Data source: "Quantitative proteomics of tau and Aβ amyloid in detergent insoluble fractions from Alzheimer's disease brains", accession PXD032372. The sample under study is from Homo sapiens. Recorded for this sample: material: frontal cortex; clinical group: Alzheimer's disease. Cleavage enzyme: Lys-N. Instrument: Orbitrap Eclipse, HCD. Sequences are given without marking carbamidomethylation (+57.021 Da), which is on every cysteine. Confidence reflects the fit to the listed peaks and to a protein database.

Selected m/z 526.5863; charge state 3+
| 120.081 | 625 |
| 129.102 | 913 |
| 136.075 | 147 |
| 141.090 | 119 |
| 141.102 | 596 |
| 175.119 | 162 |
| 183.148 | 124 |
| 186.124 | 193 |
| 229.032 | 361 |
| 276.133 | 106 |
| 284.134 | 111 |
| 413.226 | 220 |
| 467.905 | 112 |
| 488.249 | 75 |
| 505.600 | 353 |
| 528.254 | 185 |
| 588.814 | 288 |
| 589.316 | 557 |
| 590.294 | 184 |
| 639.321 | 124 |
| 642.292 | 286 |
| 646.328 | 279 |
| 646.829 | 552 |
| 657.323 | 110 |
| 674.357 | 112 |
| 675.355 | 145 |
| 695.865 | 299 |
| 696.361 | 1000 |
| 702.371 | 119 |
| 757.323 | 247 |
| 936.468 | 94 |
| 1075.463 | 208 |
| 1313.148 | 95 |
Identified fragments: 120.081 (imm F), 175.119 (y1), 413.226 (y3), 528.254 (y4), 642.292 (y5), 657.323 (b6-NH3), 674.357 (b6), 757.323 (y6), 936.468 (b8), 1075.463 (y9)
Putative IDs:
1. KVFQGNFDNDTHR (confidence 99%)
Mods: none | Formula: C68H100N22O22 | Mass error: -0.7 ppm | Protein match: EGF-like repeat and discoidin I-like domain-containing protein 3 (EDIL3, O43854) | Protein positions: 431-443 | Species: Homo sapiens | Observed mass: 1576.737 Da